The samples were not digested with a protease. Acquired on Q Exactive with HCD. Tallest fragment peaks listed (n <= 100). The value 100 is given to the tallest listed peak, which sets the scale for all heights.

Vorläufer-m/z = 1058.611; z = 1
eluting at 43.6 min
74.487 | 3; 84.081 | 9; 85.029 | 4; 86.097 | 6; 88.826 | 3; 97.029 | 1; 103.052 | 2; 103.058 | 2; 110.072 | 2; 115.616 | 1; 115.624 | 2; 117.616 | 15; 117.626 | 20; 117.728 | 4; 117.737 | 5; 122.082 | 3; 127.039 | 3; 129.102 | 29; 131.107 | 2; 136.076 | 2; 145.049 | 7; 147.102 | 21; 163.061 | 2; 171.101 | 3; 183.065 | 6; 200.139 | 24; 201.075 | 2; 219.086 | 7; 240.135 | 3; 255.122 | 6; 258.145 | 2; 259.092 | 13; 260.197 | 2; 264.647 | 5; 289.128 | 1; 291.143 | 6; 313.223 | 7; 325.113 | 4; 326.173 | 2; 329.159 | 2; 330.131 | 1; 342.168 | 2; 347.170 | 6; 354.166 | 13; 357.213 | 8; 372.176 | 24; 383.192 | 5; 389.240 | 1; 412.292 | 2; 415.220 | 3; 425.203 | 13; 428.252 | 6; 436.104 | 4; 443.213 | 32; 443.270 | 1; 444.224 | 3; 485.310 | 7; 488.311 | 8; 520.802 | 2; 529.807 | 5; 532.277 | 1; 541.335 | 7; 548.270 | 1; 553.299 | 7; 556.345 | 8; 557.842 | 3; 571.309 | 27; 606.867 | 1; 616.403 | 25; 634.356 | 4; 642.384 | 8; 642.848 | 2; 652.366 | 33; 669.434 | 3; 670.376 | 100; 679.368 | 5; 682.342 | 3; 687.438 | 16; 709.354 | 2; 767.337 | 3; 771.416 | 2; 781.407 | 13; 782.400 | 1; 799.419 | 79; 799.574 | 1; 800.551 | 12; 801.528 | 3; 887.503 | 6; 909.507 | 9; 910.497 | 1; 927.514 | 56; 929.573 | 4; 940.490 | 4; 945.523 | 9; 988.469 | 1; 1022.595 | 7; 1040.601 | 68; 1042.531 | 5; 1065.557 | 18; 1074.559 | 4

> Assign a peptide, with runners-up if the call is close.
EEIAKVEKL
Conf.: 99%

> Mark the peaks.
84.081: Imm-K-NH3, 86.097: Imm-L/I, 200.139: internal AK, 240.135: internal EK-H2O, 258.145: internal EK, 259.092: b2, 260.197: y2, 313.223: internal IAK, 357.213: internal KVE, 372.176: b3, 389.240: y3, 412.292: internal IAKV, 415.220: a4, 425.203: b4-H2O, 428.252: internal AKVE, 443.213: b4, 485.310: internal KVEK, 488.311: y4, 553.299: b5-H2O, 571.309: b5, 616.403: y5, 642.384: a6, 652.366: b6-H2O, 669.434: y6-H2O, 670.376: b6, 687.438: y6, 781.407: b7-H2O, 782.400: b7-NH3, 799.419: b7, 909.507: b8-H2O, 927.514: b8, 929.573: y8, 1040.601: prec-H2O

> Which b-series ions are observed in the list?
b2, b3, b4, b5, b6, b7 and b8.

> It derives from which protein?
Transmembrane emp24 domain-containing protein 10 (TMED10, P49755), residues 136 to 144.

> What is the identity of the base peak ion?
m/z 670.376 corresponds to b6, i.e. the first 6 residues (EEIAKV), charge 1+.